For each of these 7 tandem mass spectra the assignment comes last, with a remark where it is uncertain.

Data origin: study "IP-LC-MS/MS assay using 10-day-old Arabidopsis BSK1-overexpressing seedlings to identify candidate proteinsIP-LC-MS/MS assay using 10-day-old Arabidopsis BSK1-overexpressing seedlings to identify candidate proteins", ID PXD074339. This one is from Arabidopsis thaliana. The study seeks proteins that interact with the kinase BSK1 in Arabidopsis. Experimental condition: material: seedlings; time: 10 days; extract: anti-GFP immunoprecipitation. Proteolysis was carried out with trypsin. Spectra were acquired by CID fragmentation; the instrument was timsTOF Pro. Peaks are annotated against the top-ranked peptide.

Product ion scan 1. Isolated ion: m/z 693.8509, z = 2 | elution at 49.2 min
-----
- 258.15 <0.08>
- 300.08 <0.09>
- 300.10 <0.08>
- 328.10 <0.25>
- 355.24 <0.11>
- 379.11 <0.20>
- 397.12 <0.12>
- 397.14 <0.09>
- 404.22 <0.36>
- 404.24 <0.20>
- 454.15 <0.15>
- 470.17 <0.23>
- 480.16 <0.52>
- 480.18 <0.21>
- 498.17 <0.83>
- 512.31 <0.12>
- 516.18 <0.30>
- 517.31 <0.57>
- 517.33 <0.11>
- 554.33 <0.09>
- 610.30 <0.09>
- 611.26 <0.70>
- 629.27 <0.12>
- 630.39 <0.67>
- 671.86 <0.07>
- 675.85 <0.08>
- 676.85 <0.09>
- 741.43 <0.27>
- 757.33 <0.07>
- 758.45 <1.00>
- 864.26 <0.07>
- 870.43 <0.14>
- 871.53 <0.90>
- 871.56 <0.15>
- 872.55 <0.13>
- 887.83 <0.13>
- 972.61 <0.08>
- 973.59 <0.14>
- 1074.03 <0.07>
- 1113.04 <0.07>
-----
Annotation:
- y4, 404.22
- y5, 517.31
- y6, 630.39
- y7, 758.45
- y8, 871.53
- b3, 328.10
- b5, 516.18
- b6, 629.27
- b7, 757.33
- b8, 870.43
- y2-H2O, 258.15
- y7-NH3, 741.43
- b4-H2O, 397.12
- b5-H2O, 498.17
- b6-H2O, 611.26
- a3, 300.10
- int(LQI), 355.24
Potential peptides:
1) C(+39.99)PSSTLQILGAEK (uncertain)

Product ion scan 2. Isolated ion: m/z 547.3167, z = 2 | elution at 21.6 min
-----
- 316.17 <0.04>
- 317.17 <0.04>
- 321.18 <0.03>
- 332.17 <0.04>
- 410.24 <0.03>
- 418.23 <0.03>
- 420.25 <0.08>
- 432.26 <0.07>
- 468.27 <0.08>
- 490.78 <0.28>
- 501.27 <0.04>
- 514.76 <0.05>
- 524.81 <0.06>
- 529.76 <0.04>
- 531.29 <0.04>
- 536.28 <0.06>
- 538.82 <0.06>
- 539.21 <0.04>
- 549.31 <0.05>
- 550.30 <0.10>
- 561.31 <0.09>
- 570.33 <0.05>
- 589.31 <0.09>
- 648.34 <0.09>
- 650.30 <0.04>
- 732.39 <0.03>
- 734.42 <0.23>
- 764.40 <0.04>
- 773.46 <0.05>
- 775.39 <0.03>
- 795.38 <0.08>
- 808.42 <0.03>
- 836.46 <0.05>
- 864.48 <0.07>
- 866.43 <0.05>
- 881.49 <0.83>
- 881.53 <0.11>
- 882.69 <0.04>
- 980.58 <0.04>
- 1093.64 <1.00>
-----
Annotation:
- y3, 321.18
- y4, 420.25
- y5, 549.31
- y6, 734.42
- y7, 881.49
- y8++, 490.78
- b6, 773.46
- y5-H2O, 531.29
- parent-NH3++, 538.82
- parent, 1093.64
- int(K(+57.02)EVS), 501.27
- int(VFK(+57.02)E), 561.31
Potential peptides:
1) LVFK(+57.02)EVSSK (favoured)

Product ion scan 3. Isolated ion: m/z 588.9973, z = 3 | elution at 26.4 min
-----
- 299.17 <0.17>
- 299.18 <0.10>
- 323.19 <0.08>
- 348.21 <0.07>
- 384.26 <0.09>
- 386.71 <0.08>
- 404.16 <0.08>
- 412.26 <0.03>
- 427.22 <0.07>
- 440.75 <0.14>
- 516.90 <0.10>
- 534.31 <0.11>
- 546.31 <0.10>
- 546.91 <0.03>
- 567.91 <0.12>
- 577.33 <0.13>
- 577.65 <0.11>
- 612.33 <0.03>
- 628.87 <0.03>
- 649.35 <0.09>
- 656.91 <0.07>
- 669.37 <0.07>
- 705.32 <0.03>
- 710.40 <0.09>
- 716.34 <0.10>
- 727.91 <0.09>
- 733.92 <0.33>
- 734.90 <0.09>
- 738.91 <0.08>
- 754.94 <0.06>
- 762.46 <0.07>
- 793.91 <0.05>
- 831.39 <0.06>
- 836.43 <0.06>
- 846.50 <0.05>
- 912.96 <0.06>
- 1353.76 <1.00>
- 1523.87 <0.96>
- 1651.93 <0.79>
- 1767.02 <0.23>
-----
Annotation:
- y9++, 628.87
- y10, 1353.76
- y11++, 733.92
- y12, 1523.87
- y13, 1651.93
- b3, 299.17
- b4, 412.26
- b10-NH3++, 577.33
- a4, 384.26
Potential peptides:
1) IQGIPH(+57.02)LRPTEYKR (outside chance)
2) IQGIPHLRPTEYK(+57.02)R (outside chance)
3) IQGIPHLRPTE(+57.02)YKR (outside chance)
The doubt is over which residue is modified.

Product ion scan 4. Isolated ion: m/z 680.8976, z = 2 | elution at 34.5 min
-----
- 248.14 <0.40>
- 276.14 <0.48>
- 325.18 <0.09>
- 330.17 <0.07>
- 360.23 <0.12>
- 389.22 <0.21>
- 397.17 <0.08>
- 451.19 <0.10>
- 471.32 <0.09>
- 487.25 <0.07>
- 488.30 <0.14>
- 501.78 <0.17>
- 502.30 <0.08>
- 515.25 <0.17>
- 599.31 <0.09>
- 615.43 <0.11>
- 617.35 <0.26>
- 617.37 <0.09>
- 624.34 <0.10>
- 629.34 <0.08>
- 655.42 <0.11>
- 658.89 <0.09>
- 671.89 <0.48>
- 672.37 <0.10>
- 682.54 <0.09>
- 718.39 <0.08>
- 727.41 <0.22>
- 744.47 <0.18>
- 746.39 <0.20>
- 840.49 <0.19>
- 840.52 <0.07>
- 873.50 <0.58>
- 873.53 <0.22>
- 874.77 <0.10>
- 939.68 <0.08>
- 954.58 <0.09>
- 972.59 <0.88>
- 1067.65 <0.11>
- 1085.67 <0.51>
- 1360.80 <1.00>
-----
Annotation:
- y5, 615.43
- y6, 744.47
- y8, 972.59
- y9, 1085.67
- b2, 276.14
- b3, 389.22
- b6, 746.39
- b8++, 501.78
- y8-H2O, 954.58
- y9-H2O, 1067.65
- a2, 248.14
- parent, 1360.80
- int(EEQK), 515.25
Potential peptides:
1) (+57.02)-AFLVEEQKIVK (favoured)

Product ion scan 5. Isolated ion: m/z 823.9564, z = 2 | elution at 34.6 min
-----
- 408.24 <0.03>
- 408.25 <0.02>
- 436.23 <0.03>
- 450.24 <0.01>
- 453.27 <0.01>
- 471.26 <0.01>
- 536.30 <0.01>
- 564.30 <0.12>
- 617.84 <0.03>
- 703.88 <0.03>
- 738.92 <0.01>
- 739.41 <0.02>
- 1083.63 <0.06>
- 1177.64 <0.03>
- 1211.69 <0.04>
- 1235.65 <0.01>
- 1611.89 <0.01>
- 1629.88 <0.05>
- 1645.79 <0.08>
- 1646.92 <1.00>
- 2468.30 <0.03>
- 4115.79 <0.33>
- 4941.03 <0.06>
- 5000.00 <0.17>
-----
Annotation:
- y11, 1083.63
- y12, 1211.69
- b4, 436.23
- b5, 564.30
Potential peptides:
1) AVAH(+57.02)QPISIAIEAGGR (outside chance)
2) (+57.02)-AVAHQPISIAIEAGGR (outside chance)
The doubt is over which residue is modified.

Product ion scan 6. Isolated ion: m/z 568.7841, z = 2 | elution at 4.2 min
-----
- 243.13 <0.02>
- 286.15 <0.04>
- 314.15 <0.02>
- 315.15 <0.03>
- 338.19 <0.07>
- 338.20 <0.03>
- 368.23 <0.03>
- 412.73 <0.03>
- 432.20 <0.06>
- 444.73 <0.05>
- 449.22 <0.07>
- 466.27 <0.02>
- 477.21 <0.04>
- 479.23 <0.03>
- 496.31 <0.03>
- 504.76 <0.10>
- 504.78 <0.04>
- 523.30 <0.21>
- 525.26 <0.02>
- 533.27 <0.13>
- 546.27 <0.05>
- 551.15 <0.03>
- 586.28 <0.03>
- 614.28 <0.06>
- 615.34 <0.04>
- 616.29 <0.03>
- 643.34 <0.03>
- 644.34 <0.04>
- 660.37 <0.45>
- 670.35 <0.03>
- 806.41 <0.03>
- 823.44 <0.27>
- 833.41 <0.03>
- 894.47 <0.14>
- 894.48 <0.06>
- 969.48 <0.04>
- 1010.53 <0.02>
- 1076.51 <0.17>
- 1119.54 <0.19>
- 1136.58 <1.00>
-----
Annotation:
- y2, 338.19
- y3, 523.30
- y4, 660.37
- y5, 823.44
- y6, 894.47
- y7++, 504.76
- y8++, 533.27
- b4, 314.15
- b5, 477.21
- b6, 614.28
- y4-NH3, 643.34
- y5-NH3, 806.41
- a4, 286.15
- a5, 449.22
- a6, 586.28
- parent, 1136.58
Potential peptides:
1) AGNAYHK(+57.02)YR (favoured)

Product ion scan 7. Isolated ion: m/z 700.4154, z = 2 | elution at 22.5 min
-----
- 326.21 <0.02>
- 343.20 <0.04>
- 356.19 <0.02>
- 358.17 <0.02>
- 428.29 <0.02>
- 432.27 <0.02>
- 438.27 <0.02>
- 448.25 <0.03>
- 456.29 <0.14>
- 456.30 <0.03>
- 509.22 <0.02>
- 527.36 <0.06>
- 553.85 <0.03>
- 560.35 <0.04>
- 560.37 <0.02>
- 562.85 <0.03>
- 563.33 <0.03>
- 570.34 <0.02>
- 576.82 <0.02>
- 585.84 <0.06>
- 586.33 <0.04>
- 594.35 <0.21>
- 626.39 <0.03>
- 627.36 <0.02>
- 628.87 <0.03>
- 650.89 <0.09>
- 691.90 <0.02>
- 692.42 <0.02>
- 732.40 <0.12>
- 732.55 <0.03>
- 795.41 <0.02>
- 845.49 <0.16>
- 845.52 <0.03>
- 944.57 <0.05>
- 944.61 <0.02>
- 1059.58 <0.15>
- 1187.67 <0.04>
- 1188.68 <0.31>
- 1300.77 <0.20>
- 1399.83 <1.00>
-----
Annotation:
- y4, 560.35
- y6, 732.40
- y7, 845.49
- y8, 944.57
- y9, 1059.58
- y10, 1187.67
- y10++, 594.35
- y11, 1300.77
- y11++, 650.89
- b4, 456.29
- b10++, 562.85
- b11++, 627.36
- y10-NH3++, 585.84
- b4-H2O, 438.27
- b6-NH3++, 326.21
- b10-H2O++, 553.85
- a4, 428.29
- parent-NH3++, 691.90
- parent, 1399.83
- int(KDV), 343.20
- int(GDK(+57.02)), 358.17
Potential peptides:
1) VIKDVLGDK(+57.02)VEK (favoured)
2) VIKDVLGDKVE(+57.02)K (outside chance)
The doubt is over which residue is modified.